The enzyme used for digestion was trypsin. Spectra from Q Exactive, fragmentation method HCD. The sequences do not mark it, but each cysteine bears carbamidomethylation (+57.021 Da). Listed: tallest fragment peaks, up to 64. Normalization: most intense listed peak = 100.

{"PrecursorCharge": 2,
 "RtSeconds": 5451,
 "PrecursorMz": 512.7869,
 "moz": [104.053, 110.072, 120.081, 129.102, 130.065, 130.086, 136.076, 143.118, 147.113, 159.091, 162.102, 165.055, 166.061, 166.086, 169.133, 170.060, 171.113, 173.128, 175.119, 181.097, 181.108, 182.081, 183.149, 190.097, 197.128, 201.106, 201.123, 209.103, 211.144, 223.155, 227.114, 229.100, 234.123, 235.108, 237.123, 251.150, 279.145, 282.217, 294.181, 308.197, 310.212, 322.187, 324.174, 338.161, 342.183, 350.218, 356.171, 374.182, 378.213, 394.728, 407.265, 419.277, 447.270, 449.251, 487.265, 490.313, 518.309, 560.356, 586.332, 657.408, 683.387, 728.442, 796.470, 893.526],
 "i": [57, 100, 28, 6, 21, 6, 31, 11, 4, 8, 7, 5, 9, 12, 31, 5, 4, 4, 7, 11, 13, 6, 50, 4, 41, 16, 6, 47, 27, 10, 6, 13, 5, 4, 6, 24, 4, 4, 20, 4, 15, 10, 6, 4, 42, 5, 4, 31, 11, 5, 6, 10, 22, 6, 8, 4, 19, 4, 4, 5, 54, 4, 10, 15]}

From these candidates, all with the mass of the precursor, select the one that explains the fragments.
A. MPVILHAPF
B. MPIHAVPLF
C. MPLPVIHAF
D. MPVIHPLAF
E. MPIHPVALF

Answer: C (MPLPVIHAF).

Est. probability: 99%
Ions assigned: y1 +F (166.086), y2 +A (237.123), y3 +H (374.182), y4 +I (487.265), y5 +V (586.332), y6 +P (683.387), y7 +L (796.470), y8 +P (893.526), y8(2+) (447.270), b2 +MP (229.100), b3 +L (342.183), b7(2+) (394.728), y3-H2O (356.171), b3-H2O (324.174), a2 (201.106), internal-PV-CO (169.133), internal-HA-CO (181.108), internal-PL-CO (183.149), internal-PV (197.128), internal-HA (209.103), internal-PL (211.144), internal-IH-CO (223.155), internal-IH (251.150), internal-PLP (308.197), internal-LPV (310.212), internal-IHA (322.187), internal-VIH (350.218), internal-PLPV (407.265), internal-PVIHA (518.309), internal-PLPVIH (657.408), imm M (104.053), imm H (110.072), imm F (120.081)